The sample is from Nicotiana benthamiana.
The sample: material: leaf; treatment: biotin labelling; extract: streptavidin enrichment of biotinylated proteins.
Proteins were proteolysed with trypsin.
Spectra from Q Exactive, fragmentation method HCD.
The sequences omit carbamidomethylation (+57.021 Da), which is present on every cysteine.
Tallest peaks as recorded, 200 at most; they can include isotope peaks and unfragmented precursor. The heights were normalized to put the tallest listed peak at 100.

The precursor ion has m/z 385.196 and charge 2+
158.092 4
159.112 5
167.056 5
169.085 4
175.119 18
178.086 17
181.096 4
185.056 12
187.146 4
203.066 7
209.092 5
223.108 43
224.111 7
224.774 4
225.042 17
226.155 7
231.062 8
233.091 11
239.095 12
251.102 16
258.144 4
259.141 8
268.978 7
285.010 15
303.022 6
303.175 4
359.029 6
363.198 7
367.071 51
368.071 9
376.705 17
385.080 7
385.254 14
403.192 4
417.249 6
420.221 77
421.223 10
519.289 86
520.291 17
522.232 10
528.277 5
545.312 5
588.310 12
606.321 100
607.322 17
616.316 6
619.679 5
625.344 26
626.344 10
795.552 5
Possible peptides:
#1 YSVGSTR: 99%
PTMs: none | Elemental formula: C32H52N10O12 | Share of listed intensity explained: 57% | Observed mass: 768.377 Da | Order taken from the database: S5-T6
Peaks accounted for:
158.092  y1-NH3+
175.119  y1+
223.108  a2+
224.111  a2+ M+1
233.091  b2-H2O+
251.102  b2+
259.141  y2-NH3+
363.198  y3+
403.192  y4-NH3+
420.221  y4+
421.223  y4+ M+1
519.289  y5+
520.291  y5+ M+1
588.310  y6-H2O+
606.321  y6+
607.322  y6+ M+1